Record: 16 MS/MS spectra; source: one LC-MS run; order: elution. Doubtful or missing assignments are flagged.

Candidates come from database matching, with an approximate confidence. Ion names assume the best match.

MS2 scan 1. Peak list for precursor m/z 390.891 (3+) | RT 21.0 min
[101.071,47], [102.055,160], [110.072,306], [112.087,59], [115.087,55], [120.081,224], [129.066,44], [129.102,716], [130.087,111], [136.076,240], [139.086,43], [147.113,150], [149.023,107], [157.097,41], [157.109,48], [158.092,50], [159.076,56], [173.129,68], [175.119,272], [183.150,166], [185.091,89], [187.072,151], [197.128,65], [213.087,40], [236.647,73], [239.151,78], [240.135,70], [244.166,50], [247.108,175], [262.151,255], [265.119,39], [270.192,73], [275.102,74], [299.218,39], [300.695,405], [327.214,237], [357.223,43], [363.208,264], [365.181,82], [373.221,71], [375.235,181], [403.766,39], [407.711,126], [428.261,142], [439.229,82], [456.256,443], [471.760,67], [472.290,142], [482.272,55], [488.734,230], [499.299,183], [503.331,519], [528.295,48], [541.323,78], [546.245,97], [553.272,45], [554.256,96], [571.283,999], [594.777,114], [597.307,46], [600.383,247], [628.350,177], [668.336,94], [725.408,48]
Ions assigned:
  102.055 imm E
  112.087 imm R-NH3
  129.102 y(1)-H2O
  130.087 y(1)-NH3
  147.113 y(1)
  270.192 b(2)
  299.218 a(3)
  300.695 y(5)++
  327.214 b(3)
  357.223 int(LSR)
  373.221 y(3)-NH3
  428.261 a(4)
  439.229 b(4)-NH3
  456.256 b(4)
  503.331 y(4)
  553.272 b(5)-H2O
  554.256 b(5)-NH3
  571.283 b(5)
  600.383 y(5)
  668.336 b(6)
Interpretation: RLGEDPLSRK - 95%
Mods: none | Intensity explained: 49% | Bond coverage: 6 of 9 | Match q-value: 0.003 | Species: Sus scrofa | Order not shown by the fragments: R1-L2, L7-R9

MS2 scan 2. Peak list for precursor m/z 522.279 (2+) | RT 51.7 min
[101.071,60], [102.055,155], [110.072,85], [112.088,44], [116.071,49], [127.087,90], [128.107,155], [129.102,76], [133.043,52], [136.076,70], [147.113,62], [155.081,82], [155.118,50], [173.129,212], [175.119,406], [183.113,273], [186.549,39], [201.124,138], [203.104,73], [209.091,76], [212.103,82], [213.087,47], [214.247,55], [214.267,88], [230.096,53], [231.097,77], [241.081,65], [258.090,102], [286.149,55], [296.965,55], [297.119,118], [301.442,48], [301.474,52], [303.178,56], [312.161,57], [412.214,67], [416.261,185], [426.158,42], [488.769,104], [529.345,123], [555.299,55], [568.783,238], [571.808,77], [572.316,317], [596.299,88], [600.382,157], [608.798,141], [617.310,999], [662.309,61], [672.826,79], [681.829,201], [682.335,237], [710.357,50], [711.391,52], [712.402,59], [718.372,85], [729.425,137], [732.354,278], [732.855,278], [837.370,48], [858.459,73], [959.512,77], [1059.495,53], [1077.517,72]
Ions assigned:
  101.071 imm Q
  102.055 a(1)
  112.088 imm R-NH3
  175.119 y(1)
  286.149 y(2)-NH3
  297.119 b(3)-H2O
  303.178 y(2)
  416.261 y(3)
  426.158 b(4)-H2O
  529.345 y(4)
  600.382 y(5)
  712.402 y(6)-NH3
  729.425 y(6)
Interpretation: EGQEAILQR - 98%
Mods: none | Intensity explained: 21% | Bond coverage: 6 of 8 | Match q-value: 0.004 | Order not shown by the fragments: E1-Q3

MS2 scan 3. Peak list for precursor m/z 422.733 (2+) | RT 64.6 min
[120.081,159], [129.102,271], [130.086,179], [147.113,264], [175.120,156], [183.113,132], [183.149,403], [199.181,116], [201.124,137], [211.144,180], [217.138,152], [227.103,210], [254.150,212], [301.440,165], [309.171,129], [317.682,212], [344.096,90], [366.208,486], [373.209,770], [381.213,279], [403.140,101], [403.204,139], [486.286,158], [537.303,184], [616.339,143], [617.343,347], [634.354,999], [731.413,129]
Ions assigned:
  129.102 y(1)-H2O
  130.086 y(1)-NH3
  147.113 y(1)
  309.171 y(5)++
  373.209 y(3)
Interpretation: GGIMLPEK - 80%

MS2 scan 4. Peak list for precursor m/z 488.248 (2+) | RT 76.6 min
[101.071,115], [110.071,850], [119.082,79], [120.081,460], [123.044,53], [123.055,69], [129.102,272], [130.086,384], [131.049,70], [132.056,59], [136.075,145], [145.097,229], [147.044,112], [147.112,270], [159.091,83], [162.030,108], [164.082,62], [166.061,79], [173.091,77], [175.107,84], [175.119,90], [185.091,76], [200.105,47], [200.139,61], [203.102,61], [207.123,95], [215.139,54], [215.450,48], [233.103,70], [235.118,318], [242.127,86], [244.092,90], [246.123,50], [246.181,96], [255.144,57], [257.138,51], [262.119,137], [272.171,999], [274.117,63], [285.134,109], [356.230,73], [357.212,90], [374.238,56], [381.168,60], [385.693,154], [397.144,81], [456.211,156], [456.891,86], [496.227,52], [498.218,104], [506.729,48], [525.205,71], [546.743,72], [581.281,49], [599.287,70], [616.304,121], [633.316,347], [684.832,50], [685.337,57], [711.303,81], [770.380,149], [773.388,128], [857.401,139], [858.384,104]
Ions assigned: no ion series assigned
Interpretation: not identified

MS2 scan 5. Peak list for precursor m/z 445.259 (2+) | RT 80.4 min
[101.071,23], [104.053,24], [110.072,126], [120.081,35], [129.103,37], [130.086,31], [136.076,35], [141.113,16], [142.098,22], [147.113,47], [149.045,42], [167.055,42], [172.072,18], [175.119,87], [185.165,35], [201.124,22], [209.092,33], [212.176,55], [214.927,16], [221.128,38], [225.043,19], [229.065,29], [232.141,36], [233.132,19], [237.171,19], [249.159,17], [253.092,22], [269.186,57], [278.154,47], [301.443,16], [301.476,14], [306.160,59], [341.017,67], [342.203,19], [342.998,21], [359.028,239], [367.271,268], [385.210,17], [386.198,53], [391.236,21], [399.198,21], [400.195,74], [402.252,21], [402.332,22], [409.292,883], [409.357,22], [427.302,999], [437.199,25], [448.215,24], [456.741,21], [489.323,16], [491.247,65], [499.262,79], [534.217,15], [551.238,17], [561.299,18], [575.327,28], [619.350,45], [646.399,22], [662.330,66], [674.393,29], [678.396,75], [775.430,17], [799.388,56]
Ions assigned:
  101.071 imm Q
  129.103 y(1)-H2O
  130.086 y(1)-NH3
  147.113 y(1)
  386.198 b(4)
  619.350 y(5)
Interpretation: KAADQKTK - 25%
Probably co-isolated: NRLDYHISVQNMMR (4+, m/z 444.97): y(1) 175.119, y(2) 306.160, y(3) 437.199, b(4) 499.262, b(5) 662.330, b(6) 799.388

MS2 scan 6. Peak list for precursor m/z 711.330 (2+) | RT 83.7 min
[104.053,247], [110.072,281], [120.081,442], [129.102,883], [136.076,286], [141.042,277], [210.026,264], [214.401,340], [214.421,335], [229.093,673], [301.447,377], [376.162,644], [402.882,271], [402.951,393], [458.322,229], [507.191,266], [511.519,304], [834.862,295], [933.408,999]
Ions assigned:
  104.053 imm M
  120.081 imm F
  229.093 b(2)
  376.162 b(3)
  933.408 y(8)
Interpretation: NNFLPNADMETR - 55%

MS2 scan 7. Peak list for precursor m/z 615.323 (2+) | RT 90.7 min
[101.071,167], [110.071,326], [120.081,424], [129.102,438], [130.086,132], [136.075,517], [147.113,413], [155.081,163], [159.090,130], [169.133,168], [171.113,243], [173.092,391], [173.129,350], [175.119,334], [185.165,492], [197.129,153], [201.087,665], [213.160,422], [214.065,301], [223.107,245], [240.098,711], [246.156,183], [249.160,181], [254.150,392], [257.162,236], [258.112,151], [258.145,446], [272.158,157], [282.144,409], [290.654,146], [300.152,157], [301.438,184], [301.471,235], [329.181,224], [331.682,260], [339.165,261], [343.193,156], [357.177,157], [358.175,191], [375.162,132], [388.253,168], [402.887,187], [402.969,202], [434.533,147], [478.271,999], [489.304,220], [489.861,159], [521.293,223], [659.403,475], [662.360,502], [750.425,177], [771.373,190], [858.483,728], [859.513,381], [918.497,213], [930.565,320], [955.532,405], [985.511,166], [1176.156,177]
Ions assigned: no ion series assigned
Interpretation: unknown

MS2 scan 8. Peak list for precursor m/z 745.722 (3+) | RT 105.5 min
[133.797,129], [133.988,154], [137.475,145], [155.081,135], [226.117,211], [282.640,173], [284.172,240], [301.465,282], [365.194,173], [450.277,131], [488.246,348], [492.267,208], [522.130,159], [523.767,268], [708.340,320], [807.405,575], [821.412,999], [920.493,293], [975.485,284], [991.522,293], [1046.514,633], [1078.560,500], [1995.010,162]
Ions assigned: no ion series assigned
Interpretation: not identified
A peptide near this m/z would explain some peaks: AVGHLDDLPGALSALSDLHAHK (3+, m/z 746.39): y(2) 284.172, b(4) 365.194, y(4) 492.267, y(7) 807.405, b(8) 821.412, y(8) 920.493, b(10) 975.485, y(10) 1078.560

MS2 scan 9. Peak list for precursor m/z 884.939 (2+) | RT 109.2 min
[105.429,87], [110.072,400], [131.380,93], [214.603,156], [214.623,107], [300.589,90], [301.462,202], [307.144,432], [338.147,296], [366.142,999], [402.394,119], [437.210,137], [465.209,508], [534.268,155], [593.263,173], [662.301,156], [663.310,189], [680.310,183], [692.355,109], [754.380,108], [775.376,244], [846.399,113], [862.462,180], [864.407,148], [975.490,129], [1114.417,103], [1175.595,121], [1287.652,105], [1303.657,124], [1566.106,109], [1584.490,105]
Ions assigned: no ion series assigned
Interpretation: no peptide assigned

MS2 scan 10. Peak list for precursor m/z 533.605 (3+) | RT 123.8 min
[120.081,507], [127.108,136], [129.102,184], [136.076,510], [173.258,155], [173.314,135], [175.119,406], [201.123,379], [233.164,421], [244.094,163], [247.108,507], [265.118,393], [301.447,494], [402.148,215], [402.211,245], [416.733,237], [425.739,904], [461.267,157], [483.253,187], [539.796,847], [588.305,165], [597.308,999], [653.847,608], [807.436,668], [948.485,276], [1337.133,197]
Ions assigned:
  120.081 imm F
  136.076 imm Y
  175.119 y(1)
  244.094 int(DQ)
  265.118 a(2)
  425.739 y(6)++
  483.253 y(7)++
  539.796 y(8)++
  588.305 y(9)-H2O++
  597.308 y(9)++
  653.847 y(10)++
Interpretation: EYLDIDQMIFRR - 99%
Mods: none | Intensity explained: 56% | Bond coverage: 6 of 11 | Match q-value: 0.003 | Order not shown by the fragments: E1-Y2, Q7-R11

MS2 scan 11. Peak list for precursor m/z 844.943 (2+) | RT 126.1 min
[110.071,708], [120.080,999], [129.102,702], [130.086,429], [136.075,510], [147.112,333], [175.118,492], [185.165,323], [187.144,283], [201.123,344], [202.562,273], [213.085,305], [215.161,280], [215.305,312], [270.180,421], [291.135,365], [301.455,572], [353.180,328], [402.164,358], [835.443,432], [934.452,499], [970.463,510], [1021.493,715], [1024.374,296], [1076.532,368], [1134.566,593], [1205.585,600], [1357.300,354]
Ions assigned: no ion series assigned
Interpretation: no reliable match

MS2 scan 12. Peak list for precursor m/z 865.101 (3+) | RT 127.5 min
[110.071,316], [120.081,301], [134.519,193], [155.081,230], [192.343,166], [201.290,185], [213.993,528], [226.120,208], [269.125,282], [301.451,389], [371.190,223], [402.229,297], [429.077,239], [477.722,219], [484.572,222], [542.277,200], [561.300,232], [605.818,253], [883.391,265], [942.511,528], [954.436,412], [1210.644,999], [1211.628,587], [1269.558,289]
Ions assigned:
  110.071 imm H
  155.081 int(PG)
  269.125 int(PGN)
  477.722 b(9)++
  605.818 y(11)++
  883.391 b(8)
  942.511 y(8)
  954.436 b(9)
  1210.644 y(11)
  1269.558 b(12)
Interpretation: HGLEVSEMAVSELPGNPNAVWTVR isolated at M+1 - 30%; alternatively GWEREQPAASTVAASLFEC[Carbamidomethyl]SRIK - 15%

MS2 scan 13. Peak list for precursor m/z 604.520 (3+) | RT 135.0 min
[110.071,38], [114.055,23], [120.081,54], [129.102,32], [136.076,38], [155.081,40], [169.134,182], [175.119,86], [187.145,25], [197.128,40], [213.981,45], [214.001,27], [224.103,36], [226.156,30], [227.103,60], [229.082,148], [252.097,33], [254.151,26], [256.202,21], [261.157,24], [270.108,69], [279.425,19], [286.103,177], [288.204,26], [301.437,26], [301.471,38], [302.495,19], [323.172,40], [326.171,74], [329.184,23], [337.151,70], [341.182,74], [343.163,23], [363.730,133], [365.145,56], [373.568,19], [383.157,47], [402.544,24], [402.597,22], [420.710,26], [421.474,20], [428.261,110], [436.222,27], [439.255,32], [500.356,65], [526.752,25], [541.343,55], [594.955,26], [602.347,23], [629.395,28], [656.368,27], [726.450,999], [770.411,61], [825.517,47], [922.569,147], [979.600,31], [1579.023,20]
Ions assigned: no ion series assigned
Interpretation: no confident match

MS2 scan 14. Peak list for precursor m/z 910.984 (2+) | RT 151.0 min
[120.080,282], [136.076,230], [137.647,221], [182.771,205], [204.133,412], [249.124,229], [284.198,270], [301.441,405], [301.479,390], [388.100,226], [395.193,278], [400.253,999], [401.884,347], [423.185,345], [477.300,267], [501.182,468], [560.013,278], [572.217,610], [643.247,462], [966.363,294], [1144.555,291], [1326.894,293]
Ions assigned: no ion series assigned
Interpretation: not identified

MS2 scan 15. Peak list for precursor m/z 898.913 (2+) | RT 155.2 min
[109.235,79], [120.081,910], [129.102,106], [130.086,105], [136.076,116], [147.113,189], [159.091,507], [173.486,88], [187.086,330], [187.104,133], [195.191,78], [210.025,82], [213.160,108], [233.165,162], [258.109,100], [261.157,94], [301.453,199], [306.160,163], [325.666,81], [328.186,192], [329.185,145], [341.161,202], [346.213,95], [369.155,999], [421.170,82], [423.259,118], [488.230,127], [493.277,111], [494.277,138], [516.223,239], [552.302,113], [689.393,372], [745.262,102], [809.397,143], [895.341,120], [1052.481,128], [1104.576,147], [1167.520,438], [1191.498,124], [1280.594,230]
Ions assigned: no ion series assigned
Interpretation: unassigned

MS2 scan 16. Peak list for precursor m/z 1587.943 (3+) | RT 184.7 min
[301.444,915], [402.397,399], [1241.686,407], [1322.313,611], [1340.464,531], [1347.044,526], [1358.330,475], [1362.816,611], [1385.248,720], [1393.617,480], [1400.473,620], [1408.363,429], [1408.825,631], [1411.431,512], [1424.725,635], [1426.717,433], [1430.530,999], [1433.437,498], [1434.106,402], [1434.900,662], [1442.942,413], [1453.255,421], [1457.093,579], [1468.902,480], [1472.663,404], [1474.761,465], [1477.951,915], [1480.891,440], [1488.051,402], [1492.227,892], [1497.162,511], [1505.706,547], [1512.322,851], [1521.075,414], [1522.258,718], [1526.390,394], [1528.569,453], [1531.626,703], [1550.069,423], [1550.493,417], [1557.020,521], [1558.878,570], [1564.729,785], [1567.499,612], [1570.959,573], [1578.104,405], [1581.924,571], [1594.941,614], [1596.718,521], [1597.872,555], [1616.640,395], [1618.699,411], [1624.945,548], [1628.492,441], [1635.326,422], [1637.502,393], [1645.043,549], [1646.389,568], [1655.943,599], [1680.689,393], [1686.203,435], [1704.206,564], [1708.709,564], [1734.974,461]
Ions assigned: no ion series assigned
Interpretation: unknown

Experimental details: This sample is of Sus scrofa domesticus origin. Proteolytic enzyme: trypsin. Spectra from Q Exactive HF, fragmentation method HCD.